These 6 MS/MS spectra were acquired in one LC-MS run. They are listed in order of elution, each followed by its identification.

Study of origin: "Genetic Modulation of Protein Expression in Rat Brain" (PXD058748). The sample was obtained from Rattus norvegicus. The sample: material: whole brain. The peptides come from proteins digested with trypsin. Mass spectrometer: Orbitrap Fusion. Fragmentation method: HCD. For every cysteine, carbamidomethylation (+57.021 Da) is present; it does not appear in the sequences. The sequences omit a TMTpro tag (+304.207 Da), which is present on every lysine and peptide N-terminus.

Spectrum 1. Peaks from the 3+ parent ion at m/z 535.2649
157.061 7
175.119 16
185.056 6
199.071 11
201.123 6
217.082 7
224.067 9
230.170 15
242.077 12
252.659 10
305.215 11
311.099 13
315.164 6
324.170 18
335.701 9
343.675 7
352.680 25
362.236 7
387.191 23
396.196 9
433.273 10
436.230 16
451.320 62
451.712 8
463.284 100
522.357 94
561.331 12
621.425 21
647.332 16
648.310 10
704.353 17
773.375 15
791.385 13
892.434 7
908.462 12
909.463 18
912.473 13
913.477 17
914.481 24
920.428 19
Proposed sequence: QQHEEPDGGFR 90%
Precursor error: +1.1 ppm | Backbone bonds with an ion: 5 of 10 | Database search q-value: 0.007 | Residues the ladder does not order: H3-E5, P6-D7, G8-F10
Assigned peaks:
436.230 y(4)
175.119 y(1)
561.331 b(2)
305.215 cleaved tag
433.273 b(1)
648.310 y(6)

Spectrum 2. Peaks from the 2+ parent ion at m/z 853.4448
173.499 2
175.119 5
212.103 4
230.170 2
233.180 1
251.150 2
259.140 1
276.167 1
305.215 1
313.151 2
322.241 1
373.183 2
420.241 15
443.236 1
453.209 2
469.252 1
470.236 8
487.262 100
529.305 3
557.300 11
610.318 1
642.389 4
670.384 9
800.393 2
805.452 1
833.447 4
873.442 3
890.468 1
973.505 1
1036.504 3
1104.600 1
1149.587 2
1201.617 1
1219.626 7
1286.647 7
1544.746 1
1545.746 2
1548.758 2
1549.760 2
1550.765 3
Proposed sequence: DHLYGTLDPNTR 99%
Precursor error: -0.3 ppm | Backbone bonds with an ion: 9 of 11 | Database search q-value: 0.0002 | Residues the ladder does not order: T6-L7, P9-N10
Assigned peaks:
487.262 y(4)
420.241 b(1)
557.300 b(2)
670.384 b(3)
470.236 y(4)-NH3
1219.626 b(8)
1286.647 y(11)
175.119 y(1)
212.103 int PN
833.447 b(4)
642.389 a(3)
529.305 a(2)
1036.504 y(9)
873.442 y(8)
373.183 y(3)-NH3
1149.587 y(10)
251.150 int HL
313.151 int PNT
305.215 cleaved tag
259.140 y(2)-NH3
890.468 b(5)
973.505 b(6)-H2O
805.452 a(4)
276.167 y(2)
469.252 y(4)-H2O
610.318 b(8)++
1201.617 b(8)-H2O
1104.600 b(7)

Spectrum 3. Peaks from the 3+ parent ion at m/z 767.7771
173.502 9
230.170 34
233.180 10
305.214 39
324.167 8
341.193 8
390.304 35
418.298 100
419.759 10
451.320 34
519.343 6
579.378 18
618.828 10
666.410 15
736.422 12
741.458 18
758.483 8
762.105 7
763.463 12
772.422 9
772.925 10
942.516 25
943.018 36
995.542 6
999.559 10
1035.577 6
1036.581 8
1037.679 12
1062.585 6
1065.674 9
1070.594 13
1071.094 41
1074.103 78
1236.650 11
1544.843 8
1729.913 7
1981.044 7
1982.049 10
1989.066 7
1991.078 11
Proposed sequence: LPSRPPLPGSGGSQSGAK 90%
Precursor error: -0.1 ppm | Backbone bonds with an ion: 7 of 17 | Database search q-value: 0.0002 | Residues the ladder does not order: P2-R4, P5-L7, P8-S10, G11-Q14, G16-A17
Assigned peaks:
418.298 b(1)
305.214 cleaved tag
943.018 y(17)++ isotope
390.304 a(1)
451.320 y(1)
942.516 y(17)++
741.458 b(4)-NH3
579.378 y(3)
666.410 y(4)
1037.679 a(7)
1236.650 y(11)
419.759 b(5)-NH3++
772.925 y(14)++ isotope
618.828 y(11)++
772.422 y(14)++
1065.674 b(7)
758.483 b(4)
341.193 int PSR
762.105 precursor-NH3+++
995.542 y(8)

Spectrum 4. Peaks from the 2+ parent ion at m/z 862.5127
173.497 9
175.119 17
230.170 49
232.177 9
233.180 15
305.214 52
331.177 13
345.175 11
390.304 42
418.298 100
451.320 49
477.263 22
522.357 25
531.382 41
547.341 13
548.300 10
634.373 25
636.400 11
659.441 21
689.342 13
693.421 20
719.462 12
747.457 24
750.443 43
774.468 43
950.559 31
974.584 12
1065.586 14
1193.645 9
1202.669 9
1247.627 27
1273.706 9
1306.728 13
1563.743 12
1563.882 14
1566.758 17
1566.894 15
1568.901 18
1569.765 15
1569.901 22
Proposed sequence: LLQDSLGGNAK 99%
Precursor error: -1.0 ppm | Backbone bonds with an ion: 9 of 10 | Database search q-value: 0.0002 | Residues the ladder does not order: S5-L6
Assigned peaks:
418.298 b(1)
305.214 cleaved tag
451.320 y(1)
750.443 y(5)
774.468 b(4)
390.304 a(1)
531.382 b(2)
950.559 y(7)
522.357 y(2)
659.441 b(3)
693.421 y(4)
1065.586 y(8)
1306.728 y(10)
974.584 b(6)
636.400 y(3)
1202.669 b(9)
1193.645 y(9)
1273.706 b(10)

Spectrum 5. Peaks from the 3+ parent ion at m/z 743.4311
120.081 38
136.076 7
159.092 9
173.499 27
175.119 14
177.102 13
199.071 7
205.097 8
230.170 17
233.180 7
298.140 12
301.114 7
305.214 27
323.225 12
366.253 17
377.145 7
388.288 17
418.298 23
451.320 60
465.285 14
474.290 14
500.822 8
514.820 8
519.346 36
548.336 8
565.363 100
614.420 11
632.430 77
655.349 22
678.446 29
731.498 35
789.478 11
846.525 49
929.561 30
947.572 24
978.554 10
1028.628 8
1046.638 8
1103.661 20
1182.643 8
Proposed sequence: LTIVDTVGFGDQINK 99%
Precursor error: +0.2 ppm | Backbone bonds with an ion: 12 of 14 | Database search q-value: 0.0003 | Residues the ladder does not order: G10-Q12
Assigned peaks:
565.363 y(2)
632.430 b(3)
451.320 y(1)
846.525 b(5)
120.081 imm. F
519.346 b(2)
731.498 b(4)
929.561 b(6)-H2O
678.446 y(3)
305.214 cleaved tag
947.572 b(6)
418.298 b(1)
1103.661 b(8)
177.102 int GF-CO
789.478 y(4)-NH3
614.420 b(3)-H2O
978.554 y(6)
1046.638 b(7)
548.336 y(2)-NH3
1182.643 y(8)
205.097 int GF
1028.628 b(7)-H2O
301.114 int GDQ
377.145 int GFGD

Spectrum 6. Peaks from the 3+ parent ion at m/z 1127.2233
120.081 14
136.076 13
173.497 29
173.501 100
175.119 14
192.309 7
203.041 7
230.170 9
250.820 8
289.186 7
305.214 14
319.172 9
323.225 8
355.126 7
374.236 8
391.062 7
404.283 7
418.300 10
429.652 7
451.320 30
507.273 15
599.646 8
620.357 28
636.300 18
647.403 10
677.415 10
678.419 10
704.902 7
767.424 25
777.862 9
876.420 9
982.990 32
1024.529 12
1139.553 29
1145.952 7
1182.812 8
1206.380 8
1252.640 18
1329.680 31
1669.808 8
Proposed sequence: SDLFQEDLYPPTAGPDPALTAEEWLSGR 90%
Precursor error: -3.0 ppm | Backbone bonds with an ion: 12 of 27 | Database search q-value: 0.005 | Residues the ladder does not order: S1-D2, Q5-E6, P10-T12, A13-D16, P17-A21, E22-L25, S26-G27
Assigned peaks:
982.990 y(19)++
1329.680 y(12)
1139.553 b(7)
620.357 b(3)
767.424 b(4)
1252.640 b(8)
507.273 b(2)
305.214 cleaved tag
120.081 imm. F
175.119 y(1)
136.076 imm. Y
1024.529 b(6)
319.172 y(3)
876.420 y(7)
1669.808 y(16)